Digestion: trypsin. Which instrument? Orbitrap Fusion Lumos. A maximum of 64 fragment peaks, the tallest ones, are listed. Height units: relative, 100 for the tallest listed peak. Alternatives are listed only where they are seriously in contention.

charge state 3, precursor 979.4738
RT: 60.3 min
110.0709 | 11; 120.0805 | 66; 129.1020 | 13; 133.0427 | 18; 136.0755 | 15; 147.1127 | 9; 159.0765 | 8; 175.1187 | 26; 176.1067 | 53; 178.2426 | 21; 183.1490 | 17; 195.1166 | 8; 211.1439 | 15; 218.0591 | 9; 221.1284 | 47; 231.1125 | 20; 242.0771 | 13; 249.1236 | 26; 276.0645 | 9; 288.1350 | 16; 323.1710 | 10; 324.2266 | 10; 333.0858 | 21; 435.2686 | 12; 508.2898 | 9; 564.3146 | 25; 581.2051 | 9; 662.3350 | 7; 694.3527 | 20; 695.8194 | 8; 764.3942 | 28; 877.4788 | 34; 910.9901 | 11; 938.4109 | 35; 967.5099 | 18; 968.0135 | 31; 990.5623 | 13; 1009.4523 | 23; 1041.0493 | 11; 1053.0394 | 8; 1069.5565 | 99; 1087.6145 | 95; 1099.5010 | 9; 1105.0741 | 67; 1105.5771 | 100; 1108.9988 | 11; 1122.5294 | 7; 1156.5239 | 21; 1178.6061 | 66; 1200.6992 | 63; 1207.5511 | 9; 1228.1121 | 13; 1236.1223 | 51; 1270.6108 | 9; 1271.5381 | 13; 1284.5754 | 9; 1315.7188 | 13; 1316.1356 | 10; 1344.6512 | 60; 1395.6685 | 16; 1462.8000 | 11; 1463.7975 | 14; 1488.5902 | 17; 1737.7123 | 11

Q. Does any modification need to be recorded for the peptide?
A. Yes: carbamidomethylation on C4.

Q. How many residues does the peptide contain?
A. 25 residues in total.

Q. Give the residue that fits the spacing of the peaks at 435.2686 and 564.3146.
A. The separation is 129.0460, consistent with glutamate (E) at residue mass 129.0426.

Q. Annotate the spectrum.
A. {"175.1187": "y1+ +R", "435.2686": "y3+ +FL", "564.3146": "y4+ +E", "764.3942": "y6+ +AE", "877.4788": "y7+ +L", "990.5623": "y8+ +L", "1087.6145": "y9+ +P", "1200.6992": "y10+ +I", "1315.7188": "y11+ +D", "1462.8000": "y12+ +F", "967.5099": "y16++", "1041.0493": "y17++ +F", "1069.5565": "y18++ +G", "1105.0741": "y19++ +A", "1178.6061": "y20++ +F", "1236.1223": "y21++ +D", "1316.1356": "y22++ +C(cam)", "1344.6512": "y23++ +G", "249.1236": "b2+ +FT", "581.2051": "b5+ +GC(cam)D", "1122.5294": "b20++", "231.1125": "b2-H2O+", "288.1350": "b3-H2O+", "221.1284": "a2+", "159.0765": "int TG", "183.1490": "int IP-CO", "211.1439": "int IP", "218.0591": "int GC(cam)", "276.0645": "int C(cam)D", "324.2266": "int IPL", "333.0858": "int GC(cam)D", "120.0805": "imm. F", "133.0427": "imm. C(cam)", "968.0135": "y16++ isotope", "1105.5771": "y19++ isotope", "1463.7975": "y12+ isotope"}

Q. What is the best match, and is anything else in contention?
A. FTGC(cam)DFAGFNSNRFDIPLLAEEFLR (0.99)